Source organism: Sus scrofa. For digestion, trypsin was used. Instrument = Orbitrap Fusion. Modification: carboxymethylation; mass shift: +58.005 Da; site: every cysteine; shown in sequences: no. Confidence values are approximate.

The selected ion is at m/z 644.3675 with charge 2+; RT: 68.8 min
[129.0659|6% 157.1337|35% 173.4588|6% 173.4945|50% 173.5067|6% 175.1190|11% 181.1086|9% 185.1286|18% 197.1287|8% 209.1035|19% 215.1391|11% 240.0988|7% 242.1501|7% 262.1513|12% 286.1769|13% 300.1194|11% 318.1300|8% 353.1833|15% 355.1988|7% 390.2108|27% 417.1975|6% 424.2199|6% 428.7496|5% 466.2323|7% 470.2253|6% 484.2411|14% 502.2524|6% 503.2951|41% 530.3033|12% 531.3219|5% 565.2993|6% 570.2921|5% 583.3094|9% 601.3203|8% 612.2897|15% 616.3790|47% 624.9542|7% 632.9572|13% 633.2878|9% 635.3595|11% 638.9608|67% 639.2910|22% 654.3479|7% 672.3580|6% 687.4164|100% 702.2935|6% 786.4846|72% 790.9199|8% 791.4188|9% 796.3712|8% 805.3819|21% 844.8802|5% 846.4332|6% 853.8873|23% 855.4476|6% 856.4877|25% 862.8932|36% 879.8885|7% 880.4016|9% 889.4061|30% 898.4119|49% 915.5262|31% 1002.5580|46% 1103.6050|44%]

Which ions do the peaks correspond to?
175.12 -> y1 | 262.15 -> y2 | 390.21 -> y3 | 503.30 -> y4 | 616.38 -> y5 | 687.42 -> y6 | 786.48 -> y7 | 915.53 -> y8 | 1002.56 -> y9 | 1103.61 -> y10 | 185.13 -> b2 | 286.18 -> b3 | 502.25 -> b5 | 601.32 -> b6 | 672.36 -> b7 | 355.20 -> b4-H2O | 484.24 -> b5-H2O | 583.31 -> b6-H2O | 654.35 -> b7-H2O | 157.13 -> a2 | 635.36 -> prec-H2O++ | 197.13 -> int(LT-H2O) | 215.14 -> int(LT) | 242.15 -> int(LQ) | 300.12 -> int(TSE-H2O) | 318.13 -> int(TSE) | 417.20 -> int(TSEV)

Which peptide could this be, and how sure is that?
ALTSEVALLQSR (very high, 99%)

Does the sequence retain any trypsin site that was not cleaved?
No missed cleavages.